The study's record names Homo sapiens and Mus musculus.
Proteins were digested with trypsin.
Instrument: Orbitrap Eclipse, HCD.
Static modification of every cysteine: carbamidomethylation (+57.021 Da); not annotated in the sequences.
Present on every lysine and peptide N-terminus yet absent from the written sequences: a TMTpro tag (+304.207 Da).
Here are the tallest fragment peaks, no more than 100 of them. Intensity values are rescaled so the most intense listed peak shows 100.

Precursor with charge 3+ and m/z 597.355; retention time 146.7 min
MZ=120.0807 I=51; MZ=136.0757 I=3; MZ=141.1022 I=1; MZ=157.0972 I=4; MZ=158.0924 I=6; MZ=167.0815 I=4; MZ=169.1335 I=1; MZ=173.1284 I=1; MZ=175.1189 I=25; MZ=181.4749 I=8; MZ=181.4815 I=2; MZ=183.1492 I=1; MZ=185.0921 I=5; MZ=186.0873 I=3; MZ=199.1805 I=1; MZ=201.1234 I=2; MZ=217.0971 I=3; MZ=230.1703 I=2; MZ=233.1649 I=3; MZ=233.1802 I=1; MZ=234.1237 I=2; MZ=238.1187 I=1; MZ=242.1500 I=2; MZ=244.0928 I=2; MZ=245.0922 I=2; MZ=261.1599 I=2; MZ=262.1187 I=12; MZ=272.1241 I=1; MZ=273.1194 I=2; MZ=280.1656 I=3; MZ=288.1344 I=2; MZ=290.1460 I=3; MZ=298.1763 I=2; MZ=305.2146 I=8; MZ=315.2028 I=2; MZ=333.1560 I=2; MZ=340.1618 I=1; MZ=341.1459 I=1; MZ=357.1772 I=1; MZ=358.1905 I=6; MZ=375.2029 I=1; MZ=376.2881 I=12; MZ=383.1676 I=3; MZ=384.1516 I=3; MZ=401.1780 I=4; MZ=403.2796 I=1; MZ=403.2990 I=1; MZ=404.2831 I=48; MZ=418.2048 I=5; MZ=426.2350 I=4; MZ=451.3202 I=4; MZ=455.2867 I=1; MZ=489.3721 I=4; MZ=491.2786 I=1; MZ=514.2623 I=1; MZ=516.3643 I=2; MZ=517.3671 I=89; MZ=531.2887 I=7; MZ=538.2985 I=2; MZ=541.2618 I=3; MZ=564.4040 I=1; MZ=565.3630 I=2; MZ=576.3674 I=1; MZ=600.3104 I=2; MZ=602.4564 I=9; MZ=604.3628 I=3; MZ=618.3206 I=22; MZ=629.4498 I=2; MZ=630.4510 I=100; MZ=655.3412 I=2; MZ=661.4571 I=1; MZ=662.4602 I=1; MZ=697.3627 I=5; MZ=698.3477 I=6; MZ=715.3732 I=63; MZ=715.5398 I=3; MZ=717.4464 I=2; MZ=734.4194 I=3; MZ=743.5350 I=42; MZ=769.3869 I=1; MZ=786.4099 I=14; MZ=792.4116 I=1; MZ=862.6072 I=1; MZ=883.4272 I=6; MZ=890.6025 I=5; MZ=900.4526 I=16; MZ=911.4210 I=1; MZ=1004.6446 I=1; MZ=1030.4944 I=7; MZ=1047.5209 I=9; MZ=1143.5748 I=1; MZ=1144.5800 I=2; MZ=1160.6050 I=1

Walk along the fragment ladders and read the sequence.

The 3+ precursor at m/z 597.355 corresponds to a neutral mass of 1789.043 Da.

Reading the y ions from the C-terminus, with water plus a proton (19.018) as the start:
y1 175.1189: +156.1011 = R
y2 290.1460: +115.0271 = D
y3 418.2048: +128.0588 = Q
y4 531.2887: +113.0839 = L/I
y5 618.3206: +87.0319 = S
y6 715.3732: +97.0526 = P
y7 786.4099: +71.0367 = A
y8 900.4526: +114.0427 = N
y9 1047.5209: +147.0683 = F
y10 1160.6050: +113.0841 = L/I
Spacing between the final y ion and MH+: 629.45 = a gap, left open

b ions, from the N-terminus, starting at a proton (1.007):
b1 404.2831: +403.2758 = V with the terminal +304.21
b2 517.3671: +113.0840 = L/I
b3 630.4510: +113.0839 = L/I
b4 743.5350: +113.0840 = L/I
b5 890.6025: +147.0675 = F
b6 1004.6446: +114.0421 = N

Sequence matched: VLIIFNAPSLQDR (theoretical mass 1789.042 Da). The masses do not tell L from I, so that choice is not read from the ladders.

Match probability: 99%
Marked peaks: y1 = 175.1189, y2 = 290.1460, y3 = 418.2048, y4 = 531.2887, y5 = 618.3206, y6 = 715.3732, y6^2+ = 358.1905, y7 = 786.4099, y8 = 900.4526, y9 = 1047.5209, y10 = 1160.6050, b1 = 404.2831, b2 = 517.3671, b3 = 630.4510, b4 = 743.5350, b5 = 890.6025, b6 = 1004.6446, y1-NH3 = 158.0924, y2-NH3 = 273.1194, y3-NH3 = 401.1780, y4-NH3 = 514.2623, y5-H2O = 600.3104, y6-H2O = 697.3627, y6-NH3 = 698.3477, y7-NH3 = 769.3869, y8-NH3 = 883.4272, y9-NH3 = 1030.4944, y10-NH3 = 1143.5748, a1 = 376.2881, a2 = 489.3721, a3 = 602.4564, a4 = 715.5398, a5 = 862.6072, internal PS-CO = 157.0972, internal PS-H2O = 167.0815, internal SL-CO = 173.1284, internal PS = 185.0921, internal NA = 186.0873, internal SL = 201.1234, internal IF-CO = 233.1649, internal FN-CO = 234.1237, internal LQ = 242.1500, internal QD = 244.0928, internal IF = 261.1599, internal FN = 262.1187, internal PSL-H2O = 280.1656, internal PSL = 298.1763, internal FNA = 333.1560, internal LQD = 357.1772, internal IFN = 375.2029, internal PSLQ = 426.2350, internal PSLQD = 541.2618, F immonium = 120.0807, cleaved tag = 305.2146